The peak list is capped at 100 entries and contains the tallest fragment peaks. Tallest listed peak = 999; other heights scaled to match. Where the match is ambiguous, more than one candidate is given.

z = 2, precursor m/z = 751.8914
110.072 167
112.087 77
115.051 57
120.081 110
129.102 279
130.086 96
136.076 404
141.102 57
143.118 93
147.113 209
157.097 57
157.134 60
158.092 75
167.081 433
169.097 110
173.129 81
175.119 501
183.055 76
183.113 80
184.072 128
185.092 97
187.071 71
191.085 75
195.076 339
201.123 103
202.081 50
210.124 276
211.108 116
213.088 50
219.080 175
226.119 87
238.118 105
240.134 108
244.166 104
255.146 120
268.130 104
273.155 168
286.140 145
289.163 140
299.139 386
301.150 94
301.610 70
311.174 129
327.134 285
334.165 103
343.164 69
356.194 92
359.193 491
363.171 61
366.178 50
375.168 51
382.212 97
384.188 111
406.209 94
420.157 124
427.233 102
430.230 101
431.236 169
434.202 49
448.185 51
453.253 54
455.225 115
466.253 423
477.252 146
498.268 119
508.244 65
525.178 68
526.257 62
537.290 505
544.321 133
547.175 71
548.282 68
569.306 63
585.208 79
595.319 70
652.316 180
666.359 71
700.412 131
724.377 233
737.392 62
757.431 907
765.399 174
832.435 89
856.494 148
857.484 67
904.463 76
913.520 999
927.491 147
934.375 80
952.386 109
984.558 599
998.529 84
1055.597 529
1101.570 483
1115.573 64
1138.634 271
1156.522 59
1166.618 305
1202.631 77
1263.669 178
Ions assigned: imm R-NH3 112.087 | y1-NH3 158.092 | y1 175.119 | b3-H2O 184.072 | b3 202.081 | a4 273.155 | y3 289.163 | b4 301.150 | internal GVM[+15.9949]A 375.168 | b5-CH4SO 384.188 | y5 431.236 | b5 448.185 | b6-CH4SO 455.225 | y6 544.321 | y8 700.412 | y9 757.431 | y10 856.494 | y11 913.520 | y12 984.558 | y13 1055.597 | y14-CH4SO 1138.634 | y14 1202.631
Ranking:
#1 GSGVM[+15.9949]AAGVGGVLAAGGR (99%)
Modified residues: oxidation on M5; Mass error: +0.8 ppm; Share of listed intensity explained: 33%; Bond coverage: 12 of 17; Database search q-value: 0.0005; Source protein: Citron rho-interacting kinase isoform X1 (LOC118274719, A0A9R0DCT7); Protein positions: 1463-1480; Protein's organism: Spodoptera frugiperda

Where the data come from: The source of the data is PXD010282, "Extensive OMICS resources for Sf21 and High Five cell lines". The study's record names Spodoptera frugiperda and Trichoplusia ni. Experimental condition: strain: Sf21; material: cells; extract: tryptic peptides, high pH reversed-phase prefractionated; method: MaxQuant Andromeda peak list, HCD FTMS. The peptides come from proteins digested with trypsin. These are deconvoluted peaks, so an ion of higher charge, the precursor included, can appear at its 1+ m/z.